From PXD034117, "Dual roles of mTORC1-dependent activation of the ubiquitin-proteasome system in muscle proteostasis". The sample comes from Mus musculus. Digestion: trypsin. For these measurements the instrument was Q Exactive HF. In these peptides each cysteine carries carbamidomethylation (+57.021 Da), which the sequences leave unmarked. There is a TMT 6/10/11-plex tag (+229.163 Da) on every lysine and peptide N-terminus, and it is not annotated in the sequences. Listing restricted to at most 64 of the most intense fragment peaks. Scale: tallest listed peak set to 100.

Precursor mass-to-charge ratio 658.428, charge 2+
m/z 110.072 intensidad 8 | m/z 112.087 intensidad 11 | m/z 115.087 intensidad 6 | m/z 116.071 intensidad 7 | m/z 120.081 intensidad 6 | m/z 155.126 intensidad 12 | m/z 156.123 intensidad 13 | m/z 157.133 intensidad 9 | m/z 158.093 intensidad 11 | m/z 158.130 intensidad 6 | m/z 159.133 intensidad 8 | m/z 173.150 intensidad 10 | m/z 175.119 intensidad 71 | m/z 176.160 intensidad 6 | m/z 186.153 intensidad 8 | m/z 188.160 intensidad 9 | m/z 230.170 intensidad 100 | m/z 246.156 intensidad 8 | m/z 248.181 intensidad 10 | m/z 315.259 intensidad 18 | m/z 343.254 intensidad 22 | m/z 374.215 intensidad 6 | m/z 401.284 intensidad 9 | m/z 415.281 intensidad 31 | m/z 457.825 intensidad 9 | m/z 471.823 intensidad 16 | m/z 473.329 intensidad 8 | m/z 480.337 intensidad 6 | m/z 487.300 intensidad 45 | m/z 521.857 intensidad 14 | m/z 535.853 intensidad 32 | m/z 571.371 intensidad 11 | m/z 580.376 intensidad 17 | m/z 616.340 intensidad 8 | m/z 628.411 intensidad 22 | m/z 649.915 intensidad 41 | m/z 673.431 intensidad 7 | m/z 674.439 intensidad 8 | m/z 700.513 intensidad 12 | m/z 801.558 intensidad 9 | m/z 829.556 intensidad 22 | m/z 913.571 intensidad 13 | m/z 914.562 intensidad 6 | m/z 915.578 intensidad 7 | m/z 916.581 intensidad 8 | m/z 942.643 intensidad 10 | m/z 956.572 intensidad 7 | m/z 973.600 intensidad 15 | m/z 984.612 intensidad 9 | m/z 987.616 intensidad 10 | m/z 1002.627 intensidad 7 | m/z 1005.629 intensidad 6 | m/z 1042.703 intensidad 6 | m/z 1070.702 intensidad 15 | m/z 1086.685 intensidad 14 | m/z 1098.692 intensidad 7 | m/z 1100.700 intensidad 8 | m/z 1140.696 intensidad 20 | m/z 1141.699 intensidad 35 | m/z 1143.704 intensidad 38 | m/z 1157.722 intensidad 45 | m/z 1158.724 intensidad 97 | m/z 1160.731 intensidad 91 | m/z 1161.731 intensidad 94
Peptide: IKELQAR
Reliability: 50%
Lower-ranked matches: LKELQAR (confidence 50%)
Identified fragments for the first candidate: {"y1": 175.119, "y2": 246.156, "y3": 374.215, "y4": 487.300, "y5": 616.340, "y6": 973.600, "b1": 343.254, "b2": 700.513, "b3": 829.556, "b4": 942.643, "b4++": 471.823, "b5": 1070.702, "b5++": 535.853, "b6++": 571.371, "y1-NH3": 158.093, "y6-NH3": 956.572, "a1": 315.259, "a3": 801.558, "a5": 1042.703, "parent-NH3++": 649.915, "R-NH3 immonium": 112.087, "whole tag": 230.170}